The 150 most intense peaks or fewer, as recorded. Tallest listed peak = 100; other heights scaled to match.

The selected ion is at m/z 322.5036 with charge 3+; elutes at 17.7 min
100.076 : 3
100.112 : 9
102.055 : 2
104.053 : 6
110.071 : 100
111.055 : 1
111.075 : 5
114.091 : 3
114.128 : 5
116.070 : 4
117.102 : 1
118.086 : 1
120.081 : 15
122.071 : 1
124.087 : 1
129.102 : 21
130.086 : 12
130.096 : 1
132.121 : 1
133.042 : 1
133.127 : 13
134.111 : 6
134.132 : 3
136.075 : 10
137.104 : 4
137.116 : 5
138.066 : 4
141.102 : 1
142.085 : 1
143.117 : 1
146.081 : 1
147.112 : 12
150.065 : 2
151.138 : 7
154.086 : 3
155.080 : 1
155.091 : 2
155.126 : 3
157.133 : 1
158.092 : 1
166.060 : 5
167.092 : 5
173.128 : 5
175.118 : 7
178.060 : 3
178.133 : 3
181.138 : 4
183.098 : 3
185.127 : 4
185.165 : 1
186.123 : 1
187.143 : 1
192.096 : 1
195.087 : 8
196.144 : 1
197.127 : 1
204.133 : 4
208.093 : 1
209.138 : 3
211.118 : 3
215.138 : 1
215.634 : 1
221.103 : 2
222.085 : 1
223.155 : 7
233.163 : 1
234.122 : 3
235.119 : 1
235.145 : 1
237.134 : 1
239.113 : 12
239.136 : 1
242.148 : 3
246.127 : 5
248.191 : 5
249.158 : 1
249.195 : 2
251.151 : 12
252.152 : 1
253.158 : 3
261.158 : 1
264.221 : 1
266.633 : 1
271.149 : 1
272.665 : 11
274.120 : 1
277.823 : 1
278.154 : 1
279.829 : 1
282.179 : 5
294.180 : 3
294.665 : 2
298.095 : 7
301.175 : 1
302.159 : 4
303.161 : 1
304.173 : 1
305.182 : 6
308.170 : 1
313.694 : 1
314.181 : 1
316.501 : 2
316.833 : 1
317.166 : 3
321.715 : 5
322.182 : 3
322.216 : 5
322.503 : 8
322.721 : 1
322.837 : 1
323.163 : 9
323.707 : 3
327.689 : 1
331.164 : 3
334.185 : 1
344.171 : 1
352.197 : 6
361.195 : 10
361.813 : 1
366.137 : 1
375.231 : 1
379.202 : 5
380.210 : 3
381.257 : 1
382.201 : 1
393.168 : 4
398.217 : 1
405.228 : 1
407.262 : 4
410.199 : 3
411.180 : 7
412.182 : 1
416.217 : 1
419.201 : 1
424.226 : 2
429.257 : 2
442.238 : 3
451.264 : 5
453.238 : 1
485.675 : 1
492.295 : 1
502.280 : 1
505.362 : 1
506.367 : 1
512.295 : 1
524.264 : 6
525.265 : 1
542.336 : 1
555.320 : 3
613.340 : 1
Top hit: HC(+57.02)ILHTGK [99%]
PTMs: carbamidomethylation on C2
Formula: C41H68N14O11S
Share of listed intensity explained: 37%
Bond coverage: 6 of 7
Residues the ladder does not order: H1-C2
Labelled peaks:
110.071 → imm(H)
129.102 → y1-H2O+
147.112 → y1+
130.086 → y1-NH3+
322.503 → precursor+++
298.095 → b2+
411.180 → b3+
524.264 → b4+
352.197 → int(LHT)
305.182 → y3+
111.075 → imm(H) M+1
204.133 → y2+
393.168 → b3-H2O+
555.320 → y5+
410.199 → b7++
442.238 → y4+
331.164 → b5++
424.226 → y4-H2O+
316.501 → precursor-H2O+++
316.833 → precursor-H2O+++ M+1
186.123 → y2-H2O+
412.182 → b3+ M+1
133.042 → imm(C(cam))
334.185 → int(LHT-H2O)
322.837 → precursor+++ M+1
525.265 → b4+ M+1

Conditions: Sample organism: Homo sapiens. The digest was prepared with trypsin. Fragmentation was carried out by HCD.